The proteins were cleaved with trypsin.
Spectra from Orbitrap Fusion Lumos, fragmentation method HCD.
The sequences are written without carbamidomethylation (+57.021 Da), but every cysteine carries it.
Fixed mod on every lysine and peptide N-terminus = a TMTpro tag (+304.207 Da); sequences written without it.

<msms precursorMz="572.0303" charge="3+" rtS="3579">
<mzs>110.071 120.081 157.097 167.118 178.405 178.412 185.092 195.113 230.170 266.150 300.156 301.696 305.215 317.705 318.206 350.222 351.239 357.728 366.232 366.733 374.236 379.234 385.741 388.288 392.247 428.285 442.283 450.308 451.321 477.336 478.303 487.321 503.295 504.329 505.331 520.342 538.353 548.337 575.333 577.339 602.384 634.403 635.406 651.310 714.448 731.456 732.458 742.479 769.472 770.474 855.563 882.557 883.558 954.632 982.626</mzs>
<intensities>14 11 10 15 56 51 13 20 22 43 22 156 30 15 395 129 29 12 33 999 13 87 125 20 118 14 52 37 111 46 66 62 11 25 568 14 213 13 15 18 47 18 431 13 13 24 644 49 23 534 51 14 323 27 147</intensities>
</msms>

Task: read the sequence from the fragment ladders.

The uncharged mass of the precursor at m/z 572.0303 (3+) is 1713.069 Da.

y series from the C-terminal end, starting value H2O + H+ (19.018):
y1 451.321: +432.303 = K(+304.21)
y2 538.353: +87.032 = S
y3 635.406: +97.053 = P
y4 732.458: +97.052 = P
Intact peptide (MH+) less the final y ion: 981.62 = an unread stretch

b series read N-terminus first; origin at a proton (1.007):
b1 392.247: +391.240 = S with the terminal +304.21
b2 505.331: +113.084 = L/I
b3 602.384: +97.053 = P
b5 770.474: +168.090 = a gap that may be A + P (this step gives no order)
b6 883.558: +113.084 = L/I
b7 982.626: +99.068 = V

Partial sequence: SLP<168.090>LVPPSK. Each L may be isoleucine.

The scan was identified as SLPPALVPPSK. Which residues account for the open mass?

168.090 Da is PA, whose residues add up to 168.090.
Peptide mass: 1713.069 Da (calculated).

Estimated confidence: almost certain, 99%
Labelled peaks: 451.32: y1 +K | 538.35: y2 +S | 635.41: y3 +P | 318.21: y3^2 | 732.46: y4 +P | 366.73: y4^2 | 392.25: b1 +S | 505.33: b2 +L | 602.38: b3 +P | 770.47: b5 +PA | 883.56: b6 +L | 982.63: b7 +V | 520.34: y2-18 | 714.45: y4-18 | 357.73: y4-18^2 | 548.34: y8-17^2 | 487.32: b2-18 | 477.34: a2 | 742.48: a5 | 855.56: a6 | 954.63: a7 | 157.10: PS-28 internal | 167.12: PP-28 internal | 185.09: PS internal | 195.11: PP internal | 266.15: PPA internal | 379.23: LPPA internal | 478.30: PPALV internal | 305.22: tag ion